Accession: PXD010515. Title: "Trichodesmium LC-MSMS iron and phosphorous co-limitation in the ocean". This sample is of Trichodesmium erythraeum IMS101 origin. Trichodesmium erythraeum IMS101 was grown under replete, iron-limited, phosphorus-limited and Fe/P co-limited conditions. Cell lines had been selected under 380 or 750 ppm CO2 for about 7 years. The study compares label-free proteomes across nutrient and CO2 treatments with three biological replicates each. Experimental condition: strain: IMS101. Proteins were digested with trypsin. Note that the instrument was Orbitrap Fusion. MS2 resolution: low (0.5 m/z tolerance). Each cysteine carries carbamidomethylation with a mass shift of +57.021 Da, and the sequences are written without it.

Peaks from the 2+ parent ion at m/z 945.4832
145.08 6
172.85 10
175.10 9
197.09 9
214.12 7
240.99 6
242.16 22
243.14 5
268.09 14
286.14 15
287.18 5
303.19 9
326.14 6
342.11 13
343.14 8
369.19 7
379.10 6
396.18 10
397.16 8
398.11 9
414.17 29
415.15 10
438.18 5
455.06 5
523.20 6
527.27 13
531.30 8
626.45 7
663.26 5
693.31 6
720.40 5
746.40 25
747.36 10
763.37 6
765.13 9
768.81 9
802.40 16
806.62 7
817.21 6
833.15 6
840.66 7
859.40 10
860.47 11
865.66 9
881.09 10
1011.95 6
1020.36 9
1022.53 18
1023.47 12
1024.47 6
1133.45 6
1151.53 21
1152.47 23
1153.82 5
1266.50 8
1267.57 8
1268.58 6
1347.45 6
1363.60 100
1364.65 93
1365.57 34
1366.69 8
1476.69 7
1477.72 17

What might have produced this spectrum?
TALQLPDEYLSQVQER
Conf.: 0.99

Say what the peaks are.
175.10 is y1 +R; 531.30 is y4 +VQE; 746.40 is y6 +SQ; 859.40 is y7 +L; 1022.53 is y8 +Y; 1151.53 is y9 +E; 1266.50 is y10 +D; 1363.60 is y11 +P; 1476.69 is y12 +L; 286.14 is b3 +TAL; 414.17 is b4 +Q; 527.27 is b5 +L; 1133.45 is y9-H2O; 268.09 is b3-H2O; 396.18 is b4-H2O; 145.08 is a2; 747.36 is y6 isotope; 1023.47 is y8 isotope; 1364.65 is y11 isotope

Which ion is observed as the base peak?
The signal at m/z 1363.60 is annotated y11: the last 11 residues (PDEYLSQVQER), charge 1+.

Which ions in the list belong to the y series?
y1, y4, y6, y7, y8, y9, y10, y11 and y12.